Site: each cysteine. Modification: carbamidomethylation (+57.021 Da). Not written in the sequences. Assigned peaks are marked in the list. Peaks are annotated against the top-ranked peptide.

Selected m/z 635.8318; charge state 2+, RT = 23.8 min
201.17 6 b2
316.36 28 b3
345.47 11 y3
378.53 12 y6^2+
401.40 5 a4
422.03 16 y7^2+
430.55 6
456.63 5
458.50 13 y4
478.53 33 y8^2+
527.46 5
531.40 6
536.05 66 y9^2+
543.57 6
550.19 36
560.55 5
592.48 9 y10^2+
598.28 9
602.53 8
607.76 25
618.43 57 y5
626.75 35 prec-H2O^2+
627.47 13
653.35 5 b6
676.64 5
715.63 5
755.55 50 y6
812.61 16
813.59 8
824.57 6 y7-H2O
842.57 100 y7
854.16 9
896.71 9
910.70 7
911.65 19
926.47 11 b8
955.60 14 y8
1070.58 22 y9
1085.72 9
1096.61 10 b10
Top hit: SLDISHCLGLR [99%]
Backbone bonds with an ion: 9 of 10 | Precursor neutral mass: 1269.649 Da

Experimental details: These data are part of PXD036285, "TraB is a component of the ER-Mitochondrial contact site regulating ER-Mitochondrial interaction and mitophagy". Organism(s): Arabidopsis thaliana. Sample details: material: cell suspension culture; strain: PSB-D. Protease: trypsin. Spectra were acquired on LTQ Orbitrap Velos. The fragment scans are low resolution (about ±0.5 m/z).